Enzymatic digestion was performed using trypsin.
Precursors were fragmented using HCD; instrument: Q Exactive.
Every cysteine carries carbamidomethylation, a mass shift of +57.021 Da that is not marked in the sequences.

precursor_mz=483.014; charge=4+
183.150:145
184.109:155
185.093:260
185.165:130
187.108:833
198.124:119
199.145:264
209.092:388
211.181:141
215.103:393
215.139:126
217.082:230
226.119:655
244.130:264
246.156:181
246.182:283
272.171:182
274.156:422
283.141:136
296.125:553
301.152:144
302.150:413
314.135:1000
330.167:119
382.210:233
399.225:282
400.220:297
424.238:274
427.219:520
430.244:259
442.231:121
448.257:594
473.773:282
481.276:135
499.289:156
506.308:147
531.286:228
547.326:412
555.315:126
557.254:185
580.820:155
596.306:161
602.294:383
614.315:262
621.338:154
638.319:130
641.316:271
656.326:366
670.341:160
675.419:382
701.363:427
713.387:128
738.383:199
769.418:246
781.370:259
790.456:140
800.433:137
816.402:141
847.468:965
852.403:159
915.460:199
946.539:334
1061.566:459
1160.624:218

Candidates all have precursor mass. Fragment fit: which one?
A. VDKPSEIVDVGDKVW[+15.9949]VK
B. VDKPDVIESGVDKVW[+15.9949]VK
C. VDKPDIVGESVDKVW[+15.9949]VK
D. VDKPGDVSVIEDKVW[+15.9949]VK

Option A. b and y ions matched to peaks: 14 for A, 8 for B, 6 for C and 6 for D.

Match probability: 90%
Marked peaks: 187.108 [a2], 215.103 [b2], 246.182 [y2], 296.125 [int PSE-H2O], 301.152 [int GDK], 314.135 [int PSE], 330.167 [int SEI], 400.220 [int VGDK], 424.238 [y7(2+)], 427.219 [int PSEI], 430.244 [y3-H2O], 442.231 [int KPSE], 448.257 [y3], 473.773 [y8(2+)], 531.286 [y9(2+)], 547.326 [y4], 580.820 [y10(2+)], 638.319 [b6-H2O], 641.316 [int PSEIVD], 656.326 [b6], 675.419 [y5], 847.468 [y7], 946.539 [y8], 1061.566 [y9], 1160.624 [y10]